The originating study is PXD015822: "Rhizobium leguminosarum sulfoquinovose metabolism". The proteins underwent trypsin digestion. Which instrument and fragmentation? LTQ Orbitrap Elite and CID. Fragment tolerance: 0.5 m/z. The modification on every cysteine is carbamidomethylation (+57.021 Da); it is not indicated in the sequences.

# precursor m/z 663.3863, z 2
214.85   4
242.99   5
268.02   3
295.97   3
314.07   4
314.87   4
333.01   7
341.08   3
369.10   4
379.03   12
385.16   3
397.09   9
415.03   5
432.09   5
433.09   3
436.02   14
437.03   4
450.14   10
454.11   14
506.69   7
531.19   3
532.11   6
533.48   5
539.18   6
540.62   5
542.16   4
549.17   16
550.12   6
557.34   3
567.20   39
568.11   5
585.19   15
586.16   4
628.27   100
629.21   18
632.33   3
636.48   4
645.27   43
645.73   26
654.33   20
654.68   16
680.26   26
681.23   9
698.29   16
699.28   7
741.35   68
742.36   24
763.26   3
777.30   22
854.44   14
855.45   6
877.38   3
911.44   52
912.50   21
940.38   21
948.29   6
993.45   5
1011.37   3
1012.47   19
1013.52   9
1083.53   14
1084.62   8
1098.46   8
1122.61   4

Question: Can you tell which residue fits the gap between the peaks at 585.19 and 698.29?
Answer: The gap amounts to 113.10; the matching residue is leucine or isoleucine (L/I) at residue mass 113.08.

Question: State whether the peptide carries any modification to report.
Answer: No, there is none to report.

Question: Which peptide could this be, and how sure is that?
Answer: ELATGLLPVVEGK
Assignment confidence: secure

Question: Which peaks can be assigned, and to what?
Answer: 242.99 b2, 295.97 b3-H2O, 314.07 b3, 333.01 y3, 397.09 b4-H2O, 432.09 y4, 454.11 b5-H2O, 506.69 y10++, 531.19 y5, 567.20 b6-H2O, 568.11 b6-H2O isotope, 585.19 b6, 586.16 b6 isotope, 628.27 y6, 629.21 y6 isotope, 654.33 precursor-H2O++, 680.26 b7-H2O, 681.23 b7-H2O isotope, 698.29 b7, 699.28 b7 isotope, 741.35 y7, 742.36 y7 isotope, 777.30 b8-H2O, 854.44 y8, 855.45 y8 isotope, 911.44 y9, 912.50 y9 isotope, 993.45 b10, 1012.47 y10, 1013.52 y10 isotope, 1083.53 y11, 1084.62 y11 isotope, 1122.61 b11

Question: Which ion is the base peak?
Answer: The ion y6 accounts for m/z 628.27: the last 6 residues (PVVEGK), charge 1+.

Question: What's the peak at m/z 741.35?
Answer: m/z: 741.35 | Ion: y7 | Description: the last 7 residues (LPVVEGK), charge 1+

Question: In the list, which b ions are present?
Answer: b2, b3, b6, b7, b10 and b11.